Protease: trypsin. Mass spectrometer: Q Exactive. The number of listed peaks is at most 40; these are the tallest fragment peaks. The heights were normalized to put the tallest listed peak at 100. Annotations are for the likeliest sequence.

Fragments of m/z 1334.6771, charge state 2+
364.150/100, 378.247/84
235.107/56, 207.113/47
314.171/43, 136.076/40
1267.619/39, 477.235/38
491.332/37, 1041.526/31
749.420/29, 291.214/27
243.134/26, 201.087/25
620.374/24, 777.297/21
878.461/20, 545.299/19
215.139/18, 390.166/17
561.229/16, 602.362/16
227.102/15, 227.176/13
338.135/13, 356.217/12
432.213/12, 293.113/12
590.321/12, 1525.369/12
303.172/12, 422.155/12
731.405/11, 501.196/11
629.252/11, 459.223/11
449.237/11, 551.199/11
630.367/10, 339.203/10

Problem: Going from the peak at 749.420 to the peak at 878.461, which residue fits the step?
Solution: Subtraction gives 129.041, which matches the residue mass of glutamate (E) (129.043).

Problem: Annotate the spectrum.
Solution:
y1: 291.214
y2: 378.247
y3: 491.332
y4: 620.374
y5: 749.420
y6: 878.461
y7: 1041.526
y9: 1267.619
b2: 235.107
b3: 364.150
b4: 477.235
b5: 590.321
y4-H2O: 602.362
y5-H2O: 731.405
b4-H2O: 459.223
a2: 207.113
a4: 449.237
internal-AE: 201.087
internal-EL-CO: 215.139
internal-PE: 227.102
internal-LL: 227.176
internal-EL: 243.134
internal-EY: 293.113
internal-AEL: 314.171
internal-ELL: 356.217
internal-PEY: 390.166
internal-EYE: 422.155
internal-EYEE: 551.199
internal-PEYEEE: 777.297
imm Y: 136.076

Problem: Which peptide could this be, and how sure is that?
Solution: YAELLVSQGVVNQPEYEEEISK(+144.10)
Est. probability: 99%
Alternatives: none

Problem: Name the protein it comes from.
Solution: 2-oxoglutarate dehydrogenase complex component E1 (Ogdh, Q60597), residues 540 to 561.

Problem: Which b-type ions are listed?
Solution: b2, b3, b4 and b5.

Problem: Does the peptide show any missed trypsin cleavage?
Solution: None.